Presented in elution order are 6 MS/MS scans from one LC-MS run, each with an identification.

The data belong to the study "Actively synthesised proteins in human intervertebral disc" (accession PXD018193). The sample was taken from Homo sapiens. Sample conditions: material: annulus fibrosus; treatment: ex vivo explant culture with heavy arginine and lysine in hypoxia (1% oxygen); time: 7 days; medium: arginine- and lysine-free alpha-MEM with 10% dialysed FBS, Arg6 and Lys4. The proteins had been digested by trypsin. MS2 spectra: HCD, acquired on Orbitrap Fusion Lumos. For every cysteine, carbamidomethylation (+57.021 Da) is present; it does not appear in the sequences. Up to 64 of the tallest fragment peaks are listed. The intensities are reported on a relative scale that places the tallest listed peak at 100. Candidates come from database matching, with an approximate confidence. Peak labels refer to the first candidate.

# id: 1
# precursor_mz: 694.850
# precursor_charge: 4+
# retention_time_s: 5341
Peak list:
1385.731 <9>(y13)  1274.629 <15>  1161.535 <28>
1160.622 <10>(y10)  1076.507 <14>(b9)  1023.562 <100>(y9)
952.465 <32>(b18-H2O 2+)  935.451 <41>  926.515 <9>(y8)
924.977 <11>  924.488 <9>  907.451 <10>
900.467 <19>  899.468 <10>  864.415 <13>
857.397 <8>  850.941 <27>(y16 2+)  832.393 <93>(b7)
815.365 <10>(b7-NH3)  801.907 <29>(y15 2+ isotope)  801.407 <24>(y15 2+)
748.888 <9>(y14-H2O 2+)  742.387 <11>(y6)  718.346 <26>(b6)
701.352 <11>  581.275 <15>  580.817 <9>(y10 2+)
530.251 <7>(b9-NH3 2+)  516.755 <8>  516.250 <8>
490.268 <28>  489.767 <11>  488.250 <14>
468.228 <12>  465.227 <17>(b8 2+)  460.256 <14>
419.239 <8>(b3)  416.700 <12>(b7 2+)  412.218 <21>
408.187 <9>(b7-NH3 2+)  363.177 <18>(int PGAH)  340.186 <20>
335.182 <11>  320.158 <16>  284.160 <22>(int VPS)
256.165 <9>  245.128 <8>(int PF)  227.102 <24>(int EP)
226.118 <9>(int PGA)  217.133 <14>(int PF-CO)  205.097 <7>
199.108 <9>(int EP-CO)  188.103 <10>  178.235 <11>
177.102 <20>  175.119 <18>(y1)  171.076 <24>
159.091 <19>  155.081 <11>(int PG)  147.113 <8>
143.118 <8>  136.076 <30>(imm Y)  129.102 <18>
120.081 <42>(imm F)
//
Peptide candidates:
#1 YRVPSDNPFVSEPGAHPAIYAYGIR	99%

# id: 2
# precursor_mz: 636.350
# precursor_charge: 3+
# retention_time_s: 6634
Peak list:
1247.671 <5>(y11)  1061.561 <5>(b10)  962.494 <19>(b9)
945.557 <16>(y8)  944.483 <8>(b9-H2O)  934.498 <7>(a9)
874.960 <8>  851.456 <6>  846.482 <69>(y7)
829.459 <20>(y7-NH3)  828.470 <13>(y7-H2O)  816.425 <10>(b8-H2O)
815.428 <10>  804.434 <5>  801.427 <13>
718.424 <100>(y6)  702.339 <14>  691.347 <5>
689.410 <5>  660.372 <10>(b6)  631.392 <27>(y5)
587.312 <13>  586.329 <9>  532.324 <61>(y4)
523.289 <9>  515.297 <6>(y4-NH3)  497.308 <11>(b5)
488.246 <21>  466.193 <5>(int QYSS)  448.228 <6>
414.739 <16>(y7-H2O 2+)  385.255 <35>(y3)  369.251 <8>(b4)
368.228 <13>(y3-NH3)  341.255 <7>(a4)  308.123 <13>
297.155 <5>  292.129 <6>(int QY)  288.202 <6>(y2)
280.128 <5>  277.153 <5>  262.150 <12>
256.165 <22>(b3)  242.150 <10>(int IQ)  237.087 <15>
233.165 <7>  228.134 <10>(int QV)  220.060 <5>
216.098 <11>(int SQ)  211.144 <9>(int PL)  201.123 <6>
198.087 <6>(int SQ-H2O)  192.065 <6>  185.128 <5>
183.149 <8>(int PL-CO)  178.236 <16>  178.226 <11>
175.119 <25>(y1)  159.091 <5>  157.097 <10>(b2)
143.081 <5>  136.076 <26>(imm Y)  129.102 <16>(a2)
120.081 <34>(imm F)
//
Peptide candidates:
#1 VGVIQYSSQVQSVFPLR	99%

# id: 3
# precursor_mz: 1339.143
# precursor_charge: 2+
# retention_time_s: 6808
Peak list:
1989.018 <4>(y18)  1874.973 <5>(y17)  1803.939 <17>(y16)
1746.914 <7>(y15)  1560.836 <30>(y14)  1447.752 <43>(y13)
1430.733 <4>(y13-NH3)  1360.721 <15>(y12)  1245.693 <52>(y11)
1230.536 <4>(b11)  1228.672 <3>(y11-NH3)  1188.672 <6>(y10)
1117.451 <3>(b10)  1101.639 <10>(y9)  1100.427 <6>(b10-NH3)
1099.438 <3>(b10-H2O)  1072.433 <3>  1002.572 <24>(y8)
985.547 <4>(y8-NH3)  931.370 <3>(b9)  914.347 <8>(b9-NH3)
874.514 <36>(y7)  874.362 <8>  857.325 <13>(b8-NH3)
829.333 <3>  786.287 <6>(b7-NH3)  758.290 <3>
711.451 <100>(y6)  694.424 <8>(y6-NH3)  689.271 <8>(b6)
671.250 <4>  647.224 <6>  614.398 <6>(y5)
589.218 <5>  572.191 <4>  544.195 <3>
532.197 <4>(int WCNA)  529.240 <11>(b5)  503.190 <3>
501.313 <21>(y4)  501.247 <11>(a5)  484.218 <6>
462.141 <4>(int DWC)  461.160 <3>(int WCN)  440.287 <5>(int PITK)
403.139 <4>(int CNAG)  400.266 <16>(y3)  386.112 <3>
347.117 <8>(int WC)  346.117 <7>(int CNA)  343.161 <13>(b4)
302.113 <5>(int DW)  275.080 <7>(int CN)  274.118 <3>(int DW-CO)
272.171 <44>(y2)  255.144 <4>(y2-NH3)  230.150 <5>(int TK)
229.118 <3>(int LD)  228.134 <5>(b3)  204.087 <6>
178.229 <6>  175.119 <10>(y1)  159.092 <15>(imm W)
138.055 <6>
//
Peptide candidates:
#1 GGLDWCNAGWLSDGSVQYPITKPR	99%

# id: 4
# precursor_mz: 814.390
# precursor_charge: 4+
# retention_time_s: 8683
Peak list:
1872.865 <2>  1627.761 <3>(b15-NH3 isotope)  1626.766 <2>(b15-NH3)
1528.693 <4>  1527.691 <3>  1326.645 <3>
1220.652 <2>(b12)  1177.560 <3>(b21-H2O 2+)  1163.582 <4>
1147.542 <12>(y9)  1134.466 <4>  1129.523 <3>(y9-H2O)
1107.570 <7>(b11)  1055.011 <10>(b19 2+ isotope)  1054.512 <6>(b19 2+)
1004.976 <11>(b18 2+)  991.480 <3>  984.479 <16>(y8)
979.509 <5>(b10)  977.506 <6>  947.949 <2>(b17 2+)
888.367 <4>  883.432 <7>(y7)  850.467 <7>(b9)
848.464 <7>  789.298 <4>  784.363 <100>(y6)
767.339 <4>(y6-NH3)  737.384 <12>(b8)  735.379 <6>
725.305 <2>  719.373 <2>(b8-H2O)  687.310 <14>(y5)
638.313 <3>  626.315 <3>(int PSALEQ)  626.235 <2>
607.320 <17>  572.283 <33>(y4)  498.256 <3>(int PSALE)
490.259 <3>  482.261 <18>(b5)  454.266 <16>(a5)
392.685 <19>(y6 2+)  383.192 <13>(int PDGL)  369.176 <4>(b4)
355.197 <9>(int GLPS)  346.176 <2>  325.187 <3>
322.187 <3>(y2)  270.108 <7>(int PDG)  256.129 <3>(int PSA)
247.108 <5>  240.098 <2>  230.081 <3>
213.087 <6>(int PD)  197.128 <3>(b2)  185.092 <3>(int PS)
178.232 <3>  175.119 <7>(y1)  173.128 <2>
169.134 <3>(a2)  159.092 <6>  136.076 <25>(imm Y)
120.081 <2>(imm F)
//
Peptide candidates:
#1 VPDGLPSALEQLYMEHNNVYTVPDSYFR	98%

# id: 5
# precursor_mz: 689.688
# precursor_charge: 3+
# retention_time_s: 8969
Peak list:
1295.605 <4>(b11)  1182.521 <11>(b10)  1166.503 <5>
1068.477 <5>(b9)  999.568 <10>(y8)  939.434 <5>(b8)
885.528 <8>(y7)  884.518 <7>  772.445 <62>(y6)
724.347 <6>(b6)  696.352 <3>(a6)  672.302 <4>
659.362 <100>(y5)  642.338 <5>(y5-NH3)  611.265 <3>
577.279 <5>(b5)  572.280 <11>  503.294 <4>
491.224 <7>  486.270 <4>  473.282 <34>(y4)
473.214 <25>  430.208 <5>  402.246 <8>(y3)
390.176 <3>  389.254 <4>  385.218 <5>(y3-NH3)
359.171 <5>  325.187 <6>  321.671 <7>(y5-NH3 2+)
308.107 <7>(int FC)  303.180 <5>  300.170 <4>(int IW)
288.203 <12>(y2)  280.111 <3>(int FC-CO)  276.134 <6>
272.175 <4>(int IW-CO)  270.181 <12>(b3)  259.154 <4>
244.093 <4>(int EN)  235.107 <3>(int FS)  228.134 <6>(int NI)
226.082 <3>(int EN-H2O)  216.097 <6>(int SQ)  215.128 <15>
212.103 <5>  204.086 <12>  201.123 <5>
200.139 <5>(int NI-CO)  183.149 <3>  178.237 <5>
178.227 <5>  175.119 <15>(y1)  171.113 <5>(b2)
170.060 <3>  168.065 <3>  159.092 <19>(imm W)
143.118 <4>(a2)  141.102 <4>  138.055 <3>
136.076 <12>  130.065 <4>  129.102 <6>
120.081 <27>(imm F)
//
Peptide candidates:
#1 LGVFCFSQENIIWANLR	99%

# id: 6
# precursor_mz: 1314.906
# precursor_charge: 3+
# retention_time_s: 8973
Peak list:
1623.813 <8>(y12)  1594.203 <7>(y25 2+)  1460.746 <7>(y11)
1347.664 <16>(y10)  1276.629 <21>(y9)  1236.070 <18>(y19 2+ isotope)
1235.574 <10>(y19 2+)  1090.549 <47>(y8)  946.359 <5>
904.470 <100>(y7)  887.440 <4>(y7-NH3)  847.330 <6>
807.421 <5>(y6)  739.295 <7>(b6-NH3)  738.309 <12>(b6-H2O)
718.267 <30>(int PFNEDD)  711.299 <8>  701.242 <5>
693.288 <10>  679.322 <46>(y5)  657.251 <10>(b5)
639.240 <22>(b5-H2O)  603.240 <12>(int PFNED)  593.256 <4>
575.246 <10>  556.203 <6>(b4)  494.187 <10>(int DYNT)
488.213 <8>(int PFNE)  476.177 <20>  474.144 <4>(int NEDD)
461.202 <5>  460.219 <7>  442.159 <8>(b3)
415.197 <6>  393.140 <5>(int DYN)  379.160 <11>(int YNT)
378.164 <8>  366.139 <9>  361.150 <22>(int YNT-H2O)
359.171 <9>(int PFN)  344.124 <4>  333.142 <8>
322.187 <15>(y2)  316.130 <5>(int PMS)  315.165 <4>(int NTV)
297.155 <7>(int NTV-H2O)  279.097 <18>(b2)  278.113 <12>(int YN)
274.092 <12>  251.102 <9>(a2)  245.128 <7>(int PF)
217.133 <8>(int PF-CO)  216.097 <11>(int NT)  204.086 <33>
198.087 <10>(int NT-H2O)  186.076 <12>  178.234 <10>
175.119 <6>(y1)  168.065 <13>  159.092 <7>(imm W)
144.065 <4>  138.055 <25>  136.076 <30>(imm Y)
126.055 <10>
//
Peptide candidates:
#1 YDYNTVPFNEDDPMSWTEDYLAWWPKPMEFR	99%